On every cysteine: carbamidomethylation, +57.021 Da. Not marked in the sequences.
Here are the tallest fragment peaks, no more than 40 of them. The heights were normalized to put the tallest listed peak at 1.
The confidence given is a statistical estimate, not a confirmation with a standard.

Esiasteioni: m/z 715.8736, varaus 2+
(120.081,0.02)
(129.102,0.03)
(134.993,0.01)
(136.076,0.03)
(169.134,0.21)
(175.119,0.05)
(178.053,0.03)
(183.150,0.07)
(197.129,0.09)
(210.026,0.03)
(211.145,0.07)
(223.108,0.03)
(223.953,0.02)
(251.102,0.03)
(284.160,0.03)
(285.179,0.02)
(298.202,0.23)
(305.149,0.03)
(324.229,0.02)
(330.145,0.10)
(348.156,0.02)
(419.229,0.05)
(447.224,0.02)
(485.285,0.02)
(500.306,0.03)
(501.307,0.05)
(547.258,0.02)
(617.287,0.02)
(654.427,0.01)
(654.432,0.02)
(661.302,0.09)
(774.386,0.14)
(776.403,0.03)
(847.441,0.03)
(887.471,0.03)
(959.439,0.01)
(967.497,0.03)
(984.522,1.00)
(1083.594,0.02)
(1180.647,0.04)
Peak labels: y10 984.522; internal-PV-CO 169.134; y8 774.386; b3-H2O 330.145; y7 661.302; internal-PV 197.129; internal-PI-CO 183.150; internal-PI 211.145; y1 175.119; a4 419.229; y12 1180.647; y9 887.471; y10-NH3 967.497; imm. Y 136.076; a2 223.108; b2 251.102; internal-SPV 284.160; b3 348.156; y6 547.258; b4 447.224; y11 1083.594; internal-PII 324.229
Best hit: YSPVPIINGGNGSR, 99%
Modified residues: none | Monoisotopic mass: 1429.7314 Da | Matched intensity: 78% | Backbone bonds with an ion: 8 of 13 | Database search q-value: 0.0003 | Protein: Multifunctional protein URA2 (URA2, P07259) | Neutral mass: 1429.733 Da | Order not shown by the fragments: Y1-S2, G9-S13

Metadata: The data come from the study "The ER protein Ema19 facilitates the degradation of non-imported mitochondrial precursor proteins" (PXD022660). Organisms in this study: Chlamydomonas reinhardtii and Saccharomyces cerevisiae. Conditions of this sample: material: cell lysate; medium: full medium with 2% glucose; extract: GFP-Trap co-immunoprecipitation, on-bead tryptic digest. Enzyme: trypsin. Source instrument: Q Exactive HF. Charge deconvolution was applied to those fragments whose charge was readable.